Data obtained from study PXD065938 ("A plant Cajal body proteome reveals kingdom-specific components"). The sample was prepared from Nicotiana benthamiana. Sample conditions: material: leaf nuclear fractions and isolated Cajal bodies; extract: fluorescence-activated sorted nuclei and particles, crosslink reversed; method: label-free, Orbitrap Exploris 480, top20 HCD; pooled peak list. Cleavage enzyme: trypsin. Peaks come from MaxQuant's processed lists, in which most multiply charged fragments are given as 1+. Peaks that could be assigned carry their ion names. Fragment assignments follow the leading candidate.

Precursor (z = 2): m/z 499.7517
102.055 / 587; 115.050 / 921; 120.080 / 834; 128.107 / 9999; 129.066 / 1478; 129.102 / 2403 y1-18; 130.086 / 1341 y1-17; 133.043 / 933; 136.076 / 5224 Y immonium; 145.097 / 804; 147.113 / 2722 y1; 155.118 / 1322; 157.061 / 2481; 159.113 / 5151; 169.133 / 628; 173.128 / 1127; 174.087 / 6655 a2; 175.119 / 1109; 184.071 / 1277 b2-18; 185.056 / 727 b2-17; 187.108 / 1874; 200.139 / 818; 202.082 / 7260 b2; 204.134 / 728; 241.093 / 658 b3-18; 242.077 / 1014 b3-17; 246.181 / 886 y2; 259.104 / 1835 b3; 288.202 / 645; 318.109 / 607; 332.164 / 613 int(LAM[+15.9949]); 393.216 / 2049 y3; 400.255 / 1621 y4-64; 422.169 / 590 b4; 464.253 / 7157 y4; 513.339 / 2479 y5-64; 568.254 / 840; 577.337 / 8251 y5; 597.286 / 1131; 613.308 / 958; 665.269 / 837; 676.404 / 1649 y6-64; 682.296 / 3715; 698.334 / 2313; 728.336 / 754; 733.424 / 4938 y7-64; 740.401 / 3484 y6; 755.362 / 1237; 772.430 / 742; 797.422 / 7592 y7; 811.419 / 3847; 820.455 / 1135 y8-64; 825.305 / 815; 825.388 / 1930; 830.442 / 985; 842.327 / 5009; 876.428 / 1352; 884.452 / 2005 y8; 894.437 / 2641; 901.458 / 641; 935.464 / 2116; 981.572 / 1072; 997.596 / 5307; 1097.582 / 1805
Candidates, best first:
#1 NSGYLAM[+15.9949]VK (0.99)
Chemical formula: C43H71N11O14S
Calculated mass: 997.4903 Da
Mass error: -1.4 ppm
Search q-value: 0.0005